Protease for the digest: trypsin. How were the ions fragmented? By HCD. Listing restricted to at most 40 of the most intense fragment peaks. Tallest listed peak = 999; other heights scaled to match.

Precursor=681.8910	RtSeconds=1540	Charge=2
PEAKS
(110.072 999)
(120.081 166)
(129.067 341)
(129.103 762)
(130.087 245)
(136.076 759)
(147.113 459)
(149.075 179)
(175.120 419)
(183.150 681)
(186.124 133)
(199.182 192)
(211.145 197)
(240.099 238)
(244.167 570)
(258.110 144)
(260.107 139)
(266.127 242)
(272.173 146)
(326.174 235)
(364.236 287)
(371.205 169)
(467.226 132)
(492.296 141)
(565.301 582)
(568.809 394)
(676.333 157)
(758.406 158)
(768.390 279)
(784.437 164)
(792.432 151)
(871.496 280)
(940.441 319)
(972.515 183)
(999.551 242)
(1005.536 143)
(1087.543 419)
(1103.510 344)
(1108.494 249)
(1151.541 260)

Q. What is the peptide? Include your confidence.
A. LLHQIETVANPK
Conf.: 99%
Lower-ranked matches: nothing close

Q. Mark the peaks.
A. 110.072 (H immonium); 129.103 (y1-H2O); 130.087 (y1-NH3); 147.113 (y1); 199.182 (a2); 244.167 (y2); 364.236 (b3); 492.296 (b4); 568.809 (y10²⁺); 758.406 (y7); 871.496 (y8); 999.551 (y9)
Another precursor seems to contribute: EQYGDSTIYER, 2+, precursor 680.80. Ions: 175.120 (y1); 258.110 (b2); 467.226 (y3); 768.390 (y6); 940.441 (y8); 1103.510 (y9)